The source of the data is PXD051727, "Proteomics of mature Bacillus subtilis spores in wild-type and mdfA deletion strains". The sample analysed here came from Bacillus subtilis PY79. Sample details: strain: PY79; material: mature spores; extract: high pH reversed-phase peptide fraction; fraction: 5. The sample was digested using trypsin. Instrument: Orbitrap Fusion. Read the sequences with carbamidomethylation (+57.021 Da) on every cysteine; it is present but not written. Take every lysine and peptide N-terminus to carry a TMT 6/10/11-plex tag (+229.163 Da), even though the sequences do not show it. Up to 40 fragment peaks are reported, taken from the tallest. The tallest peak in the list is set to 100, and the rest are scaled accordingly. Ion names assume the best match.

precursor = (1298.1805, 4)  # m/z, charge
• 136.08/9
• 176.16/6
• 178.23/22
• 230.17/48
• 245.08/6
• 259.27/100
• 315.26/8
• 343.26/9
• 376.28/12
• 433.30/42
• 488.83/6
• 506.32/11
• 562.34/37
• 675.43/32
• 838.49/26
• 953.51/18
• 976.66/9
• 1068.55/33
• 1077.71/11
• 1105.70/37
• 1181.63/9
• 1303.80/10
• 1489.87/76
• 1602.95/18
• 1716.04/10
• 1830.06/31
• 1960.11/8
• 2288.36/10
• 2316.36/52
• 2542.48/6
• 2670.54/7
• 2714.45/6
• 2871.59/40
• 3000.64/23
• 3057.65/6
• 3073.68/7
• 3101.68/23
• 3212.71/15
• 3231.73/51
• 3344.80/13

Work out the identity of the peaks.
376.28 -> y1; 433.30 -> y2; 562.34 -> y3; 675.43 -> y4; 838.49 -> y5; 953.51 -> y6; 1068.55 -> y7; 1181.63 -> y8; 343.26 -> b1; 506.32 -> b2; 976.66 -> b4; 488.83 -> b4(2+); 1105.70 -> b5; 1303.80 -> b7; 1489.87 -> b9; 1602.95 -> b10; 1716.04 -> b11; 1960.11 -> b13; 2542.48 -> b16; 2670.54 -> b17; 3231.73 -> b22; 3344.80 -> b23; 315.26 -> a1; 1077.71 -> a5; 245.08 -> DE internal; 136.08 -> Imm-Y; 230.17 -> tag ion

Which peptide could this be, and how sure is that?
LYLKEPTADLLDEKPQQSDETELGISYDEIDDYLEGK - almost certain

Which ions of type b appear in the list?
b1, b2, b4, b5, b7, b9, b10, b11, b13, b16, b17, b22 and b23.

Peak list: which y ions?
y1, y2, y3, y4, y5, y6, y7 and y8.

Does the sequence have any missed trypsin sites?
1 altogether: after K4.